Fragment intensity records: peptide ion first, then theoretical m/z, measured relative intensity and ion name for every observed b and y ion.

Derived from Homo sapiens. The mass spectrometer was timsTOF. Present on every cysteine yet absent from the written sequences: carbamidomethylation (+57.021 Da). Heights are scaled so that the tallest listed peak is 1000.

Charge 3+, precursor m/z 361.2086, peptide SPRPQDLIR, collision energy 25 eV
> 288.203	618 = y2
> 341.193	264 = b3
> 401.287	1000 = y3
> 449.267	227 = y7(2+)
> 497.793	932 = y8(2+)
> 516.314	209 = y4
> 644.373	159 = y5
> 681.331	186 = b6
> 741.425	341 = y6

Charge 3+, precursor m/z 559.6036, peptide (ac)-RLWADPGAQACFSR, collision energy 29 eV
> 320.647	1000 = y5(2+)
> 384.677	677 = y6(2+)
> 448.706	573 = y8(2+)
> 455.233	476 = b8(2+)
> 519.262	549 = b9(2+)
> 640.287	652 = y5
> 768.346	250 = y6
> 781.399	494 = b6
> 896.404	494 = y8
> 909.458	738 = b8
> 1037.516	305 = b9

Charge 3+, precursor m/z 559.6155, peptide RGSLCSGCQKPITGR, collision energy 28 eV
> 414.246	743 = b4
> 446.272	275 = y4
> 543.325	1000 = y5
> 552.285	623 = y10(2+)
> 567.761	305 = b10(2+)
> 574.277	339 = b5
> 616.287	446 = b11(2+)
> 632.300	575 = y11(2+)
> 661.309	846 = b6
> 671.420	288 = y6
> 718.330	331 = b7
> 751.864	777 = b14(2+)
> 799.478	592 = y7
> 878.361	197 = b8
> 1006.419	206 = b9
> 1016.531	223 = y9
> 1134.514	240 = b10

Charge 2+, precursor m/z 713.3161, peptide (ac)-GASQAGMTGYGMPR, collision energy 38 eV
> 272.172	490 = y2
> 386.167	521 = b4
> 460.234	352 = y4
> 623.297	316 = y5
> 680.318	240 = y6
> 746.314	867 = b8
> 781.366	383 = y7
> 912.407	1000 = y8
> 969.428	362 = y9
> 1040.465	209 = y10
> 1168.524	168 = y11
> 1255.556	316 = y12

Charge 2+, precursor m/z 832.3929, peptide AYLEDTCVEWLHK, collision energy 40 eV
> 235.108	955 = b2
> 348.192	500 = b3
> 397.256	519 = y3
> 477.234	789 = b4
> 583.335	1000 = y4
> 592.261	590 = b5
> 693.309	519 = b6
> 712.378	737 = y5
> 811.446	506 = y6
> 853.340	545 = b7
> 952.408	442 = b8
> 971.477	385 = y7
> 1072.524	179 = y8
> 1081.451	308 = b9
> 1187.551	641 = y9
> 1267.530	269 = b10
> 1316.594	429 = y10
> 1429.678	385 = y11

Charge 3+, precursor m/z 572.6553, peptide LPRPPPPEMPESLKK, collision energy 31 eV
> 232.653	206 = b4(2+)
> 238.166	250 = y4(2+)
> 281.179	429 = b5(2+)
> 329.705	164 = b6(2+)
> 351.213	292 = y6(2+)
> 367.245	341 = b3
> 388.292	168 = y3
> 416.733	183 = y7(2+)
> 442.753	191 = b8(2+)
> 464.298	263 = b4
> 475.324	74 = y4
> 508.273	285 = b9(2+)
> 561.351	119 = b5
> 604.366	458 = y5
> 621.321	250 = b11(2+)
> 626.834	92 = y11(2+)
> 658.404	92 = b6
> 675.360	112 = y12(2+)
> 701.419	1000 = y6
> 753.411	164 = y13(2+)
> 801.937	225 = y14(2+)
> 832.460	488 = y7
> 884.499	507 = b8
> 961.502	210 = y8
> 1015.539	112 = b9
> 1058.555	373 = y9
> 1155.608	122 = y10
> 1241.635	151 = b11
> 1328.667	112 = b12

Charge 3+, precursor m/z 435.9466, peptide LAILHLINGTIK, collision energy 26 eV
> 504.814	1000 = y9(2+)
> 561.356	368 = y10(2+)
> 596.874	755 = y11(2+)
> 645.393	606 = y6
> 758.477	323 = y7
> 895.536	652 = y8

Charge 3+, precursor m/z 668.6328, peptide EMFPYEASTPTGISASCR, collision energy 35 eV
> 347.171	482 = y6(2+)
> 426.206	339 = y8(2+)
> 474.732	844 = y9(2+)
> 493.219	367 = y4
> 505.212	537 = b4
> 580.251	821 = y5
> 668.812	1000 = y13(2+)
> 693.335	284 = y6
> 750.343	459 = y14(2+)
> 750.356	757 = y7
> 797.317	280 = b6
> 798.870	165 = y15(2+)
> 851.404	293 = y8
> 868.355	133 = b7
> 948.457	798 = y9
> 955.387	124 = b8
> 1049.504	151 = y10
> 1056.434	642 = b9
> 1136.536	385 = y11
> 1207.574	174 = y12
> 1336.616	257 = y13

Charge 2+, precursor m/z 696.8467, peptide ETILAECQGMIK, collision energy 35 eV
> 344.182	493 = b3
> 391.237	160 = y3
> 448.259	530 = y4
> 457.266	413 = b4
> 528.303	484 = b5
> 576.317	521 = y5
> 736.348	559 = y6
> 865.391	596 = y7
> 936.428	1000 = y8
> 1049.512	272 = y9
> 1162.596	249 = y10

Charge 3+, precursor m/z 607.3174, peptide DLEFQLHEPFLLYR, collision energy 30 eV
> 229.118	642 = b2
> 358.161	786 = b3
> 404.739	604 = y6(2+)
> 451.266	490 = y3
> 505.229	604 = b4
> 537.790	710 = y8(2+)
> 564.350	327 = y4
> 594.332	729 = y9(2+)
> 658.362	767 = y10(2+)
> 711.419	239 = y5
> 731.896	723 = y11(2+)
> 796.417	1000 = y12(2+)
> 808.472	686 = y6
> 852.959	579 = y13(2+)
> 883.431	497 = b7
> 937.514	365 = y7
> 1187.657	195 = y9